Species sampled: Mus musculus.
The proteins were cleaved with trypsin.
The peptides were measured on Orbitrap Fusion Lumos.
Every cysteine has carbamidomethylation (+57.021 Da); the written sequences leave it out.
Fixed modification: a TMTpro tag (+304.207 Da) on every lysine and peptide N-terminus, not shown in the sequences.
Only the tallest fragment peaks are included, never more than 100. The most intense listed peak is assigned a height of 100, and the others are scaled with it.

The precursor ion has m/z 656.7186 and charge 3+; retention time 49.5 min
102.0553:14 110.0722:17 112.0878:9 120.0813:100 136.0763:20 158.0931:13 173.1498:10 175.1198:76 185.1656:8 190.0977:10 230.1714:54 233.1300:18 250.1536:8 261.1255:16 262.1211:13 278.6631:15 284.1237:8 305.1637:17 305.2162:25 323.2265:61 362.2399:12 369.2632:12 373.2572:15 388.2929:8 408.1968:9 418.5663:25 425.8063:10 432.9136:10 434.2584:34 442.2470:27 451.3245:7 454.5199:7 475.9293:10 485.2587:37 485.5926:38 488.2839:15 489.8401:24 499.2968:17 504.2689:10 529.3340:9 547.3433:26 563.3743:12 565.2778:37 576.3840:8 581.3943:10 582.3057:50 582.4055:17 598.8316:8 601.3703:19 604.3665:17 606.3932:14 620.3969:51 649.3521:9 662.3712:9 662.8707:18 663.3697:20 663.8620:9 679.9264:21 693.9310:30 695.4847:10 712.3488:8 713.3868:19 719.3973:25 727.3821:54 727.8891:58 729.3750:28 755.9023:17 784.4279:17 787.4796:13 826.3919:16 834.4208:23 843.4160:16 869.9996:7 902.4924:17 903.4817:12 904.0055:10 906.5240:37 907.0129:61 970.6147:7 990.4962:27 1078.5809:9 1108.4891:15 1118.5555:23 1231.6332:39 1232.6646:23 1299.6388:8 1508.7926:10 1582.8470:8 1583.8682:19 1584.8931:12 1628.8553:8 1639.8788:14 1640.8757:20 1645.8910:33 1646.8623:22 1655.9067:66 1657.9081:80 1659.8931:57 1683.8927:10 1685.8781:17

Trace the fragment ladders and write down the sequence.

For precursor m/z 656.7186 and charge 3+: neutral mass 1967.134 Da.

y-ion series, C-terminus onward, starting at 19.018 (water plus a proton):
y1 175.1198: +156.1020 = R
y3 485.2587: +310.1389 = maybe F + Y; order not shown
y4 582.3057: +97.0470 = P
y5 729.3750: +147.0693 = F
y6 843.4160: +114.0410 = N
y7 990.4962: +147.0802 = F
y8 1118.5555: +128.0593 = Q
y9 1231.6332: +113.0777 = L/I
From the final y ion to the full peptide (MH+): 736.51 = K(+304.21) with the terminal +304.21

These steps get as far as KLQFNFP{310.1389}R, leaving the gaps open. Mass does not tell L from I, so L stands for either.

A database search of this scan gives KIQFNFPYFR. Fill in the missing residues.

310.1389 Da is YF, whose residues add up to 310.132.
Whole peptide: calculated 1967.128 Da, measured 1967.134.

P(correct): 0.99
Explained peaks: y1 (175.1198), y3 (485.2587), y4 (582.3057), y5 (729.3750), y6 (843.4160), y7 (990.4962), y8 (1118.5555), y9 (1231.6332), b1++ (369.2632), b2++ (425.8063), b3++ (489.8401), b4++ (563.3743), b5++ (620.3969), b6++ (693.9310), y1-NH3 (158.0931), y2-NH3 (305.1637), y4-NH3 (565.2778), y5-NH3 (712.3488), y6-NH3 (826.3919), internal FPY (408.1968), Imm-R-NH3 (112.0878), Imm-F (120.0813), Imm-Y (136.0763), intact tag (305.2162)